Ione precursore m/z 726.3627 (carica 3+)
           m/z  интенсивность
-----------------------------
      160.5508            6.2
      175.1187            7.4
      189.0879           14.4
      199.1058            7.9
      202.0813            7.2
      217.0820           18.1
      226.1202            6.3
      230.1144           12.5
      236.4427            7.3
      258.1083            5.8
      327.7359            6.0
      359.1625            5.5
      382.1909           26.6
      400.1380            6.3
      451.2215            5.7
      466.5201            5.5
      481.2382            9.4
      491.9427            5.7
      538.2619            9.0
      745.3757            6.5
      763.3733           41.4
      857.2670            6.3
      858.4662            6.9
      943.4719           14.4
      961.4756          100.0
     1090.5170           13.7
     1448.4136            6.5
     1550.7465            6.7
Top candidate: SESNLTLLTQEPTPQSFER (0.99)
PTMs: none | Calculated mass: 2176.0648 Da | Precursor mass error: +0.7 ppm | Matched intensity: 82% | Measured neutral mass: 2176.066 Da | Residues the ladder does not order: S1-E2, S3-L7, T9-Q10, P12-T13, P14-Q15, F17-E18
Annotated peaks:
961.4756	y8
763.3733	y6
382.1909	y6++
217.0820	b2
189.0879	a2
943.4719	y8-H2O
1090.5170	y9
230.1144	internal-TQ
481.2382	y8++
538.2619	y4
199.1058	internal-PT
175.1187	y1
202.0813	internal-SN
858.4662	b8
745.3757	b7
226.1202	y3++
258.1083	internal-QE

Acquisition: Organisms in this study: Ramazzottius varieornatus and Hypsibius exemplaris. Two tardigrade species with different desiccation tolerance were compared by proteomics of their isolated storage cells, aiming to identify protein differences that could explain the tolerance disparity. Storage cells were isolated from starved adult animals of each species. The proteins had been digested by trypsin. MS instrument: Orbitrap Exploris 480 | fragmentation: HCD.